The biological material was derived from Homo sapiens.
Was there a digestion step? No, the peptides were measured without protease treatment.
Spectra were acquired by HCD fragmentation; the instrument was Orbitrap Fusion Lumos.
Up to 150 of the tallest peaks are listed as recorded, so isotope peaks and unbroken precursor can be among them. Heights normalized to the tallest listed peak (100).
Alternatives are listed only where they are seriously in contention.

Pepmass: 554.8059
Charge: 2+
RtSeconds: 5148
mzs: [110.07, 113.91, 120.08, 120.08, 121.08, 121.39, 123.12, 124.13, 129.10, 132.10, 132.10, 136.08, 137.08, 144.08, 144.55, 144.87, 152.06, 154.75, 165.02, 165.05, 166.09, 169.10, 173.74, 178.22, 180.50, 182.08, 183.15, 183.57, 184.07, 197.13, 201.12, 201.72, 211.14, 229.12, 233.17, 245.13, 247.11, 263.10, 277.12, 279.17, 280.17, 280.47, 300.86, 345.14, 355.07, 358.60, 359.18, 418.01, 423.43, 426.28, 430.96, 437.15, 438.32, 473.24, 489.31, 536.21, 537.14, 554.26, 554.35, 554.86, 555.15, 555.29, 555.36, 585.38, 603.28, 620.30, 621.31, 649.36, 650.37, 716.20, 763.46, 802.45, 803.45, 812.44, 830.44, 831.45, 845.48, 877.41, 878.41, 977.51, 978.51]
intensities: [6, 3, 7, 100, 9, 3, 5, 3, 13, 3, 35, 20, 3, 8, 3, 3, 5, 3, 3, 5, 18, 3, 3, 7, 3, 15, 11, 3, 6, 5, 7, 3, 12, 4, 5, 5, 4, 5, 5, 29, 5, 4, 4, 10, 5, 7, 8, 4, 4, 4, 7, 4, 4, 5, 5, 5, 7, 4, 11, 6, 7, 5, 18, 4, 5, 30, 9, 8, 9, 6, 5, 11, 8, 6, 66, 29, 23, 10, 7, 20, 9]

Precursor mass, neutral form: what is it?
1107.597 Da, the result of (m/z minus 1.00728) times 2.

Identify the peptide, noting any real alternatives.
1) KTDQFPLFL (confidence 99%)

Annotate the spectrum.
imm F 120.08; imm F iso1 121.08; y1 132.10; int(PL-CO) 183.15; int(PL) 211.14; int(FP) 245.13; y2 279.17; y2 iso1 280.17; int(TDQ) 345.14; b6^2+ 359.18; b4 473.24; y4 489.31; b5-NH3 603.28; b5 620.30; b5 iso1 621.31; a7 802.45; a7 iso1 803.45; b7-H2O 812.44; b7 830.44; b7 iso1 831.45; b8 977.51; b8 iso1 978.51